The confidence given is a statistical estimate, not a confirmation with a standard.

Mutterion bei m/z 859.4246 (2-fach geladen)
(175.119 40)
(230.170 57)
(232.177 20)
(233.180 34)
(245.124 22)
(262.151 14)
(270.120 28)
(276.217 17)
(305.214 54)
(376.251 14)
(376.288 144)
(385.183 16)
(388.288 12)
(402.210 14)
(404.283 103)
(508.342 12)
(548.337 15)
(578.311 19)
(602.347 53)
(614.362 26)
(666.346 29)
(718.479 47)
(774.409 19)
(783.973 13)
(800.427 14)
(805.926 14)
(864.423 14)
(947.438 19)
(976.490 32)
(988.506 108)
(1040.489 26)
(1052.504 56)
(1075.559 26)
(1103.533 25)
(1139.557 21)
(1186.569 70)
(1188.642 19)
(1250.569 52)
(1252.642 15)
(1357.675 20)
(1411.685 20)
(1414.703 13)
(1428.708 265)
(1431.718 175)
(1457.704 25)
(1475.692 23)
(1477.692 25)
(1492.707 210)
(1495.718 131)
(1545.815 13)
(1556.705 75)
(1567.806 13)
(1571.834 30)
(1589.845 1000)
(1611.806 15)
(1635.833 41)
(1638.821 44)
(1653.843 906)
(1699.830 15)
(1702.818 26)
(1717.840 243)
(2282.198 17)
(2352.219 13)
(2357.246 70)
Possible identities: {"[+304.2071]-VM[+15.9949]DSTGEVIGM[+15.9949]SR": "90%"}
PTMs: a TMTpro tag on the N-terminus, oxidation on M2 and oxidation on M11 | Formula: C63[13C]7H121N17[15N]2O26S2 | Calculated mass: 1716.8347 Da | Mass error: -0.0 ppm | Explained intensity: 24% | Backbone bonds with an ion: 8 of 12 | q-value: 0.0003
Annotation: 175.119 = y1 +R; 262.151 = y2 +S; 864.423 = y8; 1052.504 = y10 +ST; 404.283 = b1 +[+304.2071]-V; 666.346 = b3 +M[+15.9949]D; 1040.489 = b7; 1139.557 = b8 +V; 1252.642 = b9 +I; 245.124 = y2-NH3; 402.210 = y4-CH4SO; 614.362 = y6-CH4SO; 800.427 = y8-CH4SO; 988.506 = y10-CH4SO; 1103.533 = y11-CH4SO; 1250.569 = y12-CH4SO; 602.347 = b3-CH4SO; 976.490 = b7-CH4SO; 1075.559 = b8-CH4SO; 1188.642 = b9-CH4SO; 376.288 = a1; 1717.840 = precursor; 305.214 = tag ion

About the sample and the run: The sample was obtained from Python bivittatus. Recorded for this sample: material: heart ventricle tissue; mixed: pooled feeding timepoints (TMT multiplex). The peptides come from proteins digested with trypsin. The instrument in this experiment was Q Exactive HF-X. Processing: isotope clusters collapsed and converted to charge 1; other peaks left as measured.